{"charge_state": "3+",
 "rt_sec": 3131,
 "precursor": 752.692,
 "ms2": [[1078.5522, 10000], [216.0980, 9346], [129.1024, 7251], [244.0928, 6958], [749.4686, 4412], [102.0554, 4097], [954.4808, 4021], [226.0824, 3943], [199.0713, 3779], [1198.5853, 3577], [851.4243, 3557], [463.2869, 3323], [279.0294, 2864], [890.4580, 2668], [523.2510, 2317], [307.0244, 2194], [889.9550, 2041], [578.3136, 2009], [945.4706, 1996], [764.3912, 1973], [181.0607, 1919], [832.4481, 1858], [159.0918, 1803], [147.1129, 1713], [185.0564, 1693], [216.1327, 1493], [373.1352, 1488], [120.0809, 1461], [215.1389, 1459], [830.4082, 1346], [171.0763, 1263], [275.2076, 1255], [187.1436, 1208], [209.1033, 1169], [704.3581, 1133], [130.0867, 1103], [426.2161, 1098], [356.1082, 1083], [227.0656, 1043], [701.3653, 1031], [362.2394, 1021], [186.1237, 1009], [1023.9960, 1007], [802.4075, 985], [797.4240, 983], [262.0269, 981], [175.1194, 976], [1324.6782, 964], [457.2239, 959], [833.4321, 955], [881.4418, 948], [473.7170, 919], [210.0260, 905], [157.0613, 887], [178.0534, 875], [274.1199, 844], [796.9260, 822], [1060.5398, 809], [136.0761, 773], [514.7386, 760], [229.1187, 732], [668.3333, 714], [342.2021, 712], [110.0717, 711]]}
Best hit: N(deam)QQDDGKMFIGGLSWDTSKK
Assignment confidence: likely
Runners-up: NQ(deam)QDDGKMFIGGLSWDTSKK (unlikely)
The doubt is over which residue is modified.
Protein: Heterogeneous nuclear ribonucleoprotein D-like (HNRNPDL, O14979)
Residues: 143-162
Taxon: Homo sapiens
Neutral mass: 2255.054 Da
Labelled peaks for the first candidate:
- imm(F), 120.0809
- y1-H2O, 129.1024
- y1-NH3, 130.0867
- y1, 147.1129
- imm(W), 159.0918
- a2, 216.0980
- b2-H2O, 226.0824
- b2-NH3, 227.0656
- b2, 244.0928
- y2, 275.2076
- y3, 362.2394
- y7²⁺, 426.2161
- y4, 463.2869
- y5, 578.3136
- y6, 764.3912
- y7, 851.4243
- y10-H2O, 1060.5398
- y10, 1078.5522

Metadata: Sample source (organism): Homo sapiens. Recorded for this sample: material: colon tissue; method: LC-MS/MS, Q Exactive HF. Digest: trypsin. The technique used to fragment the peptides was HCD.